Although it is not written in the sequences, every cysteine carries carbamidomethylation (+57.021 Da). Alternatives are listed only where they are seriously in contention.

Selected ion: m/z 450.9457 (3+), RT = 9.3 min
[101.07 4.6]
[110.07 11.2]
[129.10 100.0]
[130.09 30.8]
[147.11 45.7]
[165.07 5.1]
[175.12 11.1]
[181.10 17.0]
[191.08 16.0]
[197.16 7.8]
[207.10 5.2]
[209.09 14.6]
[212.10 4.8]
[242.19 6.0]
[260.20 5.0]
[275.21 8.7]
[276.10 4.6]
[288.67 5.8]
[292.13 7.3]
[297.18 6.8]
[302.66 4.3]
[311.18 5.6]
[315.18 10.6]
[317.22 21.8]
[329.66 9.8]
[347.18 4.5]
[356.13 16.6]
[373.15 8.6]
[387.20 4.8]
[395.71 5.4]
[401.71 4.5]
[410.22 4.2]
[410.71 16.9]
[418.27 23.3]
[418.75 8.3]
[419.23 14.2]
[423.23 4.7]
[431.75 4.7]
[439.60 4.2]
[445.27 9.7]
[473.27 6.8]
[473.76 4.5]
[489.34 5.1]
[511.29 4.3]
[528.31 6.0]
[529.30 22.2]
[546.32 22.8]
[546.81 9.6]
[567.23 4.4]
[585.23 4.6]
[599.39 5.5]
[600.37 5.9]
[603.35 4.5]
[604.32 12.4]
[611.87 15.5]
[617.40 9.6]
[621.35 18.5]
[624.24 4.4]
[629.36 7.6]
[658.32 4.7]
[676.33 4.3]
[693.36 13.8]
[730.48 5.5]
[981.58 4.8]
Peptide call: KIQNHIQTLKK (99%)
Calculated monoisotopic mass: 1349.8143 Da | Cleavages seen: 8 of 10 | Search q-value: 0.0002 | Protein: Dystrophin (DMD, P11532) | Organism: Homo sapiens | Order not shown by the fragments: N4-H5, T8-L9
Fragment matches: 101.07 -> Q immonium; 110.07 -> H immonium; 129.10 -> y1-H2O; 130.09 -> y1-NH3; 147.11 -> y1; 242.19 -> b2; 275.21 -> y2; 302.66 -> b5-NH3++; 311.18 -> b5++; 423.23 -> b7-NH3++; 431.75 -> b7++; 445.27 -> precursor-NH3+++; 473.27 -> b8-H2O++; 473.76 -> b8-NH3++; 489.34 -> y4; 546.32 -> y9-H2O++; 546.81 -> y9-NH3++; 599.39 -> y5-H2O; 600.37 -> y5-NH3; 603.35 -> y10-NH3++; 604.32 -> b5-NH3; 611.87 -> y10++; 617.40 -> y5; 621.35 -> b5; 730.48 -> y6; 981.58 -> y8

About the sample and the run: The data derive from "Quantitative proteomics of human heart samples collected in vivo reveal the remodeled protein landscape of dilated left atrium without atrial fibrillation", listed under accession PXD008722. Taxon: Homo sapiens. Sample conditions: material: right atrium biopsy; clinical group: mitral valve regurgitation; fraction: 1. Digestion: trypsin. Spectra were acquired by HCD fragmentation; the instrument was Q Exactive.